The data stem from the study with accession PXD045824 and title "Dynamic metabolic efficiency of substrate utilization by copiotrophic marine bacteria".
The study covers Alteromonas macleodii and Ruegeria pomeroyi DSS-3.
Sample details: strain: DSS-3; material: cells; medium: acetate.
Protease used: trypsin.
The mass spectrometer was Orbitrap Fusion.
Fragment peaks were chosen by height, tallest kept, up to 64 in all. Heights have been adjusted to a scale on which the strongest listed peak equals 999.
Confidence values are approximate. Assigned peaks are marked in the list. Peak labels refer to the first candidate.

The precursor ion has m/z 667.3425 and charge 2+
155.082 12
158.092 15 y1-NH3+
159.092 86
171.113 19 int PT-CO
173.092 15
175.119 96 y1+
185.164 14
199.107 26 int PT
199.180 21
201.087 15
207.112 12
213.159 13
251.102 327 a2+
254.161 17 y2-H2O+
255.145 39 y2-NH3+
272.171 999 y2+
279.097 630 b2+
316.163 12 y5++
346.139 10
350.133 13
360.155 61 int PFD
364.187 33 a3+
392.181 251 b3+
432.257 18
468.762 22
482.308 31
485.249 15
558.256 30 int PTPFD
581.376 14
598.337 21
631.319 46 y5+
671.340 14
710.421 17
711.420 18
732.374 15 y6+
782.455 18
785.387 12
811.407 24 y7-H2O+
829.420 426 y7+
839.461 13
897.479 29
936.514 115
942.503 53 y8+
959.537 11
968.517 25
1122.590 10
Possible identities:
1. DYIIPTPFDPR (99%)
Explained intensity: 84%
Bond coverage: 7 of 10
Protein: NADP-dependent malic enzyme (maeB, Q5LWG9)
Species: Ruegeria pomeroyi
Precursor neutral mass: 1332.670 Da